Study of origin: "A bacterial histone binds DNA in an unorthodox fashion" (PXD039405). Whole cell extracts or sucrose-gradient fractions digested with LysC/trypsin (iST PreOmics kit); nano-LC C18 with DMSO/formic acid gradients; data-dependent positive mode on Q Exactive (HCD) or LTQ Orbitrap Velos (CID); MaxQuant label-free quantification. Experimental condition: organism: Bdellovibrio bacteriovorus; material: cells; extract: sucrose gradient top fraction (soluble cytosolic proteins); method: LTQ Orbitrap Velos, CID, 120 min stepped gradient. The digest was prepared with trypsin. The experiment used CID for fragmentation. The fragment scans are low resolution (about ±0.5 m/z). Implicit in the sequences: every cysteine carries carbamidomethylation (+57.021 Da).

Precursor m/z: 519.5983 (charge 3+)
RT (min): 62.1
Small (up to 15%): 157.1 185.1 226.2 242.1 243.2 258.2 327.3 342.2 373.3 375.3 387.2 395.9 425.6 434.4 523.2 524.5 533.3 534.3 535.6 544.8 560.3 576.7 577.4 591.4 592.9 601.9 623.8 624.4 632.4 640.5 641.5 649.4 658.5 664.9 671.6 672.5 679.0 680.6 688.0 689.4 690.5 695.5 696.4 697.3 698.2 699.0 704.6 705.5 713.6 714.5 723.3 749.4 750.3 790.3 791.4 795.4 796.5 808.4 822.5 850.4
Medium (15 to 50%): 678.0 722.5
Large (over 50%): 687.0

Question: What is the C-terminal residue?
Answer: It is arginine (R).

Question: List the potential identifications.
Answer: IAGLNTHTPEYGQR
Est. probability: 99%

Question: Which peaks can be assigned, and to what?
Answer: 185.1: b2, 342.2: y3-H2O, 375.3: y6^2, 592.9: y10-H2O^2, 601.9: y10^2, 658.5: y11^2, 678.0: y12-H2O^2, 687.0: y12^2, 689.4: b7-H2O, 713.6: y13-H2O^2, 722.5: y13^2, 749.4: y6, 750.3: y6+i

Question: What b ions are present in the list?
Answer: b2.

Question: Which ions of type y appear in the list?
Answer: y6, y10, y11, y12 and y13.

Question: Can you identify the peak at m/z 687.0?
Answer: Assignment for m/z 687.0: y12^2, i.e. the last 12 residues (GLNTHTPEYGQR), charge 2+.